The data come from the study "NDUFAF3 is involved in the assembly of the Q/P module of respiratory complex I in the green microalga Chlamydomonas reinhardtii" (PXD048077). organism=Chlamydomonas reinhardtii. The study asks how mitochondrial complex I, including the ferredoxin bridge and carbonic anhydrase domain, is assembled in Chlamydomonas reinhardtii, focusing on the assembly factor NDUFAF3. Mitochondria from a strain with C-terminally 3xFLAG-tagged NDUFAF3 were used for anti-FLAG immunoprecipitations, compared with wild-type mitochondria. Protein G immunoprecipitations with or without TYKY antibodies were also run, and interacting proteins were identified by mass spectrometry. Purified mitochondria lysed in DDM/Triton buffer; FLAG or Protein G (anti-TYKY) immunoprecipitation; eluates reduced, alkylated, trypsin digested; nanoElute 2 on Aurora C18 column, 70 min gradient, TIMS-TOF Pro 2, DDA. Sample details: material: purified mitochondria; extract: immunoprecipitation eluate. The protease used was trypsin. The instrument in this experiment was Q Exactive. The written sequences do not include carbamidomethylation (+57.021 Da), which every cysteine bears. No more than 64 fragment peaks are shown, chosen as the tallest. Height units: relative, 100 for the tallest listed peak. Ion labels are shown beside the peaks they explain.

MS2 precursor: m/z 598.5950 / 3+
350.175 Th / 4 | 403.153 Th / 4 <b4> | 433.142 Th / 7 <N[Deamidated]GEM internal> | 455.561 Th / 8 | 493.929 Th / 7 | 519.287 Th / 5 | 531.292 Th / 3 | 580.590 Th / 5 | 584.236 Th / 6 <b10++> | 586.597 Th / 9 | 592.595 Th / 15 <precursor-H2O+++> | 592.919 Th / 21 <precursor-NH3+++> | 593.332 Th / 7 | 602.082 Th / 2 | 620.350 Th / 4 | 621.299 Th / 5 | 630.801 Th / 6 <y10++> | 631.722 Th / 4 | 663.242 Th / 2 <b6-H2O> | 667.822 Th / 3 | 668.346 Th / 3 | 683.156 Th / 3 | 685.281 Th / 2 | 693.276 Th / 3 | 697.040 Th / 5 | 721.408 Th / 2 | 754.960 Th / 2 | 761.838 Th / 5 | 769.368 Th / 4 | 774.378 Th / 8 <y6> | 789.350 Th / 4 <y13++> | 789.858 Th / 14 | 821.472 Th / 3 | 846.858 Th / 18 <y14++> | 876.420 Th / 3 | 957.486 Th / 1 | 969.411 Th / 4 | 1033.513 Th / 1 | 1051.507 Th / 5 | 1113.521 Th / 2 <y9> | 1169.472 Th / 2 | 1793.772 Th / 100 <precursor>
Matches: {"TN[Deamidated]GEMFTHTFSETYK": "almost certain"}
Mods: deamidation on N2
Precursor error: +1.0 ppm
Bonds covered: 7 of 14
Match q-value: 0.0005
Protein match: F-ATPase gamma subunit (CHLRE_15g635850v5, A0A2K3CWG2)
Position in protein: 160-174
Measured neutral mass: 1792.763 Da